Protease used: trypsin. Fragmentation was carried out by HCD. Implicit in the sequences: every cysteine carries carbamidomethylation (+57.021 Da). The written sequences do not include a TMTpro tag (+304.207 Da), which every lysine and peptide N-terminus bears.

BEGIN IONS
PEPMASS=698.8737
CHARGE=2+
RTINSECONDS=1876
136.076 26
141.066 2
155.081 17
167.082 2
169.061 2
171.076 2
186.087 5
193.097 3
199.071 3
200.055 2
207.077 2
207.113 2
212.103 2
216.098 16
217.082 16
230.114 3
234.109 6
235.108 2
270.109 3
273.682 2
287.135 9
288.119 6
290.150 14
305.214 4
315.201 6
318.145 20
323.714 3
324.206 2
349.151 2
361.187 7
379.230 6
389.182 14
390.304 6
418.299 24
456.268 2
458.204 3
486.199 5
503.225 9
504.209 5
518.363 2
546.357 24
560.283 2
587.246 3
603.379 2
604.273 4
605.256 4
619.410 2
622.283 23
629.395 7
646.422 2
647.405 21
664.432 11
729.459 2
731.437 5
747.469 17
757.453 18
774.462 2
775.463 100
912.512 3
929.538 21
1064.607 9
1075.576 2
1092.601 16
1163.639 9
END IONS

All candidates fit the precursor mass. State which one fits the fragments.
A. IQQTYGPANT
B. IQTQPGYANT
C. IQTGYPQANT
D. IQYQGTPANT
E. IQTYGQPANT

IQTQPGYANT, listed as B. Matches (b and y ions) = 7 for A, 9 for B, 6 for C, 5 for D and 6 for E.

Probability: 0.99
Peak annotations: 234.109 y2; 622.283 y6; 418.299 b1; 546.357 b2; 647.405 b3; 775.463 b4; 929.538 b6; 1092.601 b7; 1163.639 b8; 216.098 y2-H2O; 217.082 y2-NH3; 287.135 y3-H2O; 288.119 y3-NH3; 604.273 y6-H2O; 605.256 y6-NH3; 629.395 b3-H2O; 757.453 b4-H2O; 912.512 b6-NH3; 1075.576 b7-NH3; 390.304 a1; 518.363 a2; 619.410 a3; 747.469 a4; 1064.607 a7; 155.081 int PG; 186.087 int AN; 207.113 int YA-CO; 212.103 int QT-H2O; 230.114 int QT; 235.108 int YA; 318.145 int PGY; 349.151 int YAN; 389.182 int PGYA; 503.225 int PGYAN; 136.076 imm(Y); 305.214 cleaved tag